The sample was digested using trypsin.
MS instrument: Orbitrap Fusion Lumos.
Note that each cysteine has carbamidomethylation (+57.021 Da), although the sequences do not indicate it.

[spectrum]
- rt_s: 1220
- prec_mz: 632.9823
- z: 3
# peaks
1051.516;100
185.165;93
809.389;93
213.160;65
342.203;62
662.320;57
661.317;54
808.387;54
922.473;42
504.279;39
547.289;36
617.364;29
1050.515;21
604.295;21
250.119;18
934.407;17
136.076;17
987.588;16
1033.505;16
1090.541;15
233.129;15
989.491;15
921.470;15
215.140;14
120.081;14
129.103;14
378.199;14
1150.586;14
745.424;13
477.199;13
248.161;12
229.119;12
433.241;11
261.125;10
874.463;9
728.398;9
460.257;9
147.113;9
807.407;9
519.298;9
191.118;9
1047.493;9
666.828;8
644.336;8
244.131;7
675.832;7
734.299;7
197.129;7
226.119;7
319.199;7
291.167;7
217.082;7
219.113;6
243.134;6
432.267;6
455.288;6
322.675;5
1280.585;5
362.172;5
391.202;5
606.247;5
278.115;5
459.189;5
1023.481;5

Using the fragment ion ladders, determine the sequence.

For the precursor at m/z 632.9823 in charge state 3+, the neutral mass is 1895.925 Da.

Start at 19.018 (water plus a proton) and follow the y series from the C-terminus:
y1 147.113: +128.095 = K
y2 248.161: +101.048 = T
y3 319.199: +71.038 = A
y4 433.241: +114.042 = N
y5 504.279: +71.038 = A
y6 617.364: +113.085 = L/I
y7 745.424: +128.060 = Q
y8 874.463: +129.039 = E
y9 989.491: +115.028 = D
y10 1090.541: +101.050 = T
Subtracting the last y ion from MH+: 806.39 = a gap that this step does not resolve

b ladder (N-terminus first), start = proton (1.007):
b2 244.131: +243.124 = maybe D + K, or R + S; order not shown
b3 391.202: +147.071 = F
b(n) 547.289: +156.087 = maybe R, or G + V; order not shown
b(n) 644.336: +97.047 = P
b(n) 807.407: +163.071 = Y
b(n) 1023.481: +216.074 = maybe D + T, or E + S; order not shown
b(n) 1280.585: +257.104 = maybe A + W, or E + Q; order not shown

From these steps alone: <243.124>F<156.087>PYTDEQLANATK. L is written for L/I.

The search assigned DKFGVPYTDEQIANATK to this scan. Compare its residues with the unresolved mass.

Gap 243.124 -> DK (243.122)
Gap 156.087 -> GV (156.090)
Calculated mass 1895.927 Da; observed 1895.925 Da.

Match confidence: 0.99
Peak labels: 504.279 is y(5), 547.289 is b(5), 617.364 is y(6), 136.076 is Imm-Y, 1090.541 is y(10), 989.491 is y(9), 120.081 is Imm-F, 129.103 is y(1)-H2O, 745.424 is y(7), 477.199 is int. PYTD, 248.161 is y(2), 433.241 is y(4), 874.463 is y(8), 728.398 is y(7)-NH3, 147.113 is y(1), 807.407 is b(7), 666.828 is y(12)-H2O++, 644.336 is b(6), 244.131 is b(2), 675.832 is y(12)++, 734.299 is int. PYTDEQ, 226.119 is b(2)-H2O, 319.199 is y(3), 322.675 is b(6)++, 1280.585 is b(11), 362.172 is int. PYT, 391.202 is b(3), 1023.481 is b(9)
Apparently also in the isolation window: IVEIFGPESSGK (2+, m/z 631.83): 213.160 is b(2), 291.167 is y(3), 342.203 is b(3), 378.199 is y(4), 455.288 is b(4), 604.295 is y(6), 661.317 is y(7), 808.387 is y(8), 921.470 is y(9), 1050.515 is y(10)